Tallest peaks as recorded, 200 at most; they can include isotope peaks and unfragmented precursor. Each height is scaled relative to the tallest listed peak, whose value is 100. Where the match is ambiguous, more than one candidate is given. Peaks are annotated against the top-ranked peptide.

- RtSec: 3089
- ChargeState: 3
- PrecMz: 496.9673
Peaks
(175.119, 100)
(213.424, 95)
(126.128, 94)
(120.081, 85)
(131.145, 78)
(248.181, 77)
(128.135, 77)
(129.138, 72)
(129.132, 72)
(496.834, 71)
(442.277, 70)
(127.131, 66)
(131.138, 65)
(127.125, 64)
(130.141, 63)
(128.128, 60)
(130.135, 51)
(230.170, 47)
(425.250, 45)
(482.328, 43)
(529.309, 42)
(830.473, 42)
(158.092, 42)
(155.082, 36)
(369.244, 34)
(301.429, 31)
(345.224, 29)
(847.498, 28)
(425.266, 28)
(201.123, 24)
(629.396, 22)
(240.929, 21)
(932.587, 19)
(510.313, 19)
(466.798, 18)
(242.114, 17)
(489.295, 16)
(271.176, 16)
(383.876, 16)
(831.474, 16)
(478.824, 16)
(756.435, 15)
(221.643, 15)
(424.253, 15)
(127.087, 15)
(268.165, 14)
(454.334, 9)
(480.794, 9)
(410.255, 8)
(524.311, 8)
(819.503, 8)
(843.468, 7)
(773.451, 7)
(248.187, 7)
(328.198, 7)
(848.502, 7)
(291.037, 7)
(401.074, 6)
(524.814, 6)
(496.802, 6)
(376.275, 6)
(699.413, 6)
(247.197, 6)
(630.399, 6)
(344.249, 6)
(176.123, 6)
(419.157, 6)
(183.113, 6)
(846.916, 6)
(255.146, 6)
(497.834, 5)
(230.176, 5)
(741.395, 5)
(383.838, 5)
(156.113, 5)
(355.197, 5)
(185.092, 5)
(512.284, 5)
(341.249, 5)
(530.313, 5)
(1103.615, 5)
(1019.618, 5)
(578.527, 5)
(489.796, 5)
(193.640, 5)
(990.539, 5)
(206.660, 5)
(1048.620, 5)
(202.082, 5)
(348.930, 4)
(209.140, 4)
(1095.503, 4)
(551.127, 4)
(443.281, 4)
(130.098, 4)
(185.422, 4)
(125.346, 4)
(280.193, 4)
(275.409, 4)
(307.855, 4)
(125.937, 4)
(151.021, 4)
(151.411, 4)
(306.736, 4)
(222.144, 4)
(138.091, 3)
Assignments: 175.119 is y1, 126.128 is reporter, 120.081 is imm. F, 131.145 is reporter, 128.135 is reporter, 129.138 is reporter, 129.132 is reporter, 442.277 is y4, 127.131 is reporter, 131.138 is reporter, 127.125 is reporter, 130.141 is reporter, 128.128 is reporter, 130.135 is reporter, 230.170 is whole tag, 425.250 is y4-NH3, 482.328 is b2-NH3, 529.309 is y5, 830.473 is b6-NH3, 158.092 is y1-NH3, 155.082 is internal PG, 345.224 is y3, 847.498 is b6, 201.123 is internal LS, 629.396 is b3-NH3, 242.114 is internal SPG, 271.176 is y2-NH3, 831.474 is b6-NH3 13C, 756.435 is y8, 221.643 is y4++, 424.253 is b6++, 127.087 is internal PG-CO, 268.165 is internal PGL, 480.794 is b7++, 524.311 is b8++, 819.503 is a6, 843.468 is y9, 773.451 is b5-NH3, 328.198 is y3-NH3, 848.502 is b6 13C, 524.814 is b8++ 13C, 699.413 is y7, 630.399 is b3-NH3 13C, 176.123 is y1 13C, 183.113 is internal LS-H2O, 355.197 is internal GLSP, 185.092 is internal SP, 512.284 is y5-NH3, 530.313 is y5 13C, 1103.615 is y11, 193.640 is b1++, 990.539 is y10, 202.082 is internal SGG, 443.281 is y4 13C, 222.144 is y4++ 13C
Assignment: [TMT6plex]-RIFSGGLSPGLR (99%)
Modifications: a TMT 6/10/11-plex tag on the N-terminus | Mass error: +1.7 ppm | Share of listed intensity explained: 72% | Backbone bonds with an ion: 10 of 11 | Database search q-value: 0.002 | Protein match: TBC1 domain family member 17 (Tbc1d17, Q8BYH7) | Protein positions: 305-316 | Species: Mus musculus | Observed mass: 1487.880 Da | Cleavage: one end was not made by the enzyme | Order taken from the database: G10-L11

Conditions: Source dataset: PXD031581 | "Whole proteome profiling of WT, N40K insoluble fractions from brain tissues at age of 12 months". The sample is from Mus musculus. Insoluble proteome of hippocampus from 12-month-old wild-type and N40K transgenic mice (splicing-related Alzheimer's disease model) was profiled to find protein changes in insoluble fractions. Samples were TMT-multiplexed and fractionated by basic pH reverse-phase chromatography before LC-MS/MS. Experimental condition: run type: fraction series; material: hippocampus; time: 12 months of age; extract: RIPA-insoluble fraction (8 M urea, 2% SDS); tmt mix: wild type and N40K transgenic; fraction: 28. The digestion used trypsin. These are HCD spectra acquired on Q Exactive HF.